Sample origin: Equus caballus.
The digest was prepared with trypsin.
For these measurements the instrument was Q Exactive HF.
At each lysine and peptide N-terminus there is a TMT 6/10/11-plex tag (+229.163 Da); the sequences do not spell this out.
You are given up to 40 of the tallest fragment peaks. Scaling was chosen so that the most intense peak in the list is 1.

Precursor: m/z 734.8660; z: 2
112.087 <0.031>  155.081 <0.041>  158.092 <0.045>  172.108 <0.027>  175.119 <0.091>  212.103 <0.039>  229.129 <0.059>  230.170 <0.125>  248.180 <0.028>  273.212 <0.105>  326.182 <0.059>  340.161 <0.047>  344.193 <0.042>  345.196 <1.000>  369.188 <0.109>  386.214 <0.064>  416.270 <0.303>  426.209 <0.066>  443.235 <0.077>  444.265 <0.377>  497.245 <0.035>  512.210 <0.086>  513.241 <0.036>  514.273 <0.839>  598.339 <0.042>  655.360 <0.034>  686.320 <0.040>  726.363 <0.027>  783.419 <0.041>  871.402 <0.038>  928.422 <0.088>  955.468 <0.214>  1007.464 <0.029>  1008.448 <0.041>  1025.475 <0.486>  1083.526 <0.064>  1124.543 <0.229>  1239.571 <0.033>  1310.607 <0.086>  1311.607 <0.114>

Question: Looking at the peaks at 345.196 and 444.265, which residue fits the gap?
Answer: The peaks are 99.069 apart, matching valine (V) with residue mass 99.068.

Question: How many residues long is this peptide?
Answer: 14 residues.

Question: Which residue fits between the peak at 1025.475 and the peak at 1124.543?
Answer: For a gap of 99.068, the match is valine (V), with residue mass 99.068.

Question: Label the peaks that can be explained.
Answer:
  175.119 y1 +R
  386.214 y4 +PGG
  443.235 y5 +G
  514.273 y6 +A
  686.320 y8 +GD
  871.402 y10 +GQ
  928.422 y11 +G
  1025.475 y12 +P
  513.241 y12^2
  1124.543 y13 +V
  345.196 b1 +D
  444.265 b2 +V
  598.339 b4 +PG
  655.360 b5 +G
  783.419 b6 +Q
  955.468 b8 +GD
  1083.526 b10 +AG
  158.092 y1-17
  369.188 y4-17
  426.209 y5-17
  497.245 y6-17
  1007.464 y12-18
  1008.448 y12-17
  416.270 a2
  726.363 precursor-17^2
  155.081 int(PG)
  212.103 int(PGG)
  340.161 int(PGGQ)
  512.210 int(PGGQGD)
  112.087 imm R-17
  230.170 intact tag

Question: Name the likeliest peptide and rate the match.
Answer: DVPGGQGDAGPGGR
Chance of being right: 99%

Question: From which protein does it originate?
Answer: Immunoglobulin-like and fibronectin type III domain-containing protein 1 (A0A3Q2HDI2), residues 1058 to 1071; it is shared, with other genes numbering 1.

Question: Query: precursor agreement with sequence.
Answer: Theory gives m/z 734.8707; the error is then -6.4 ppm.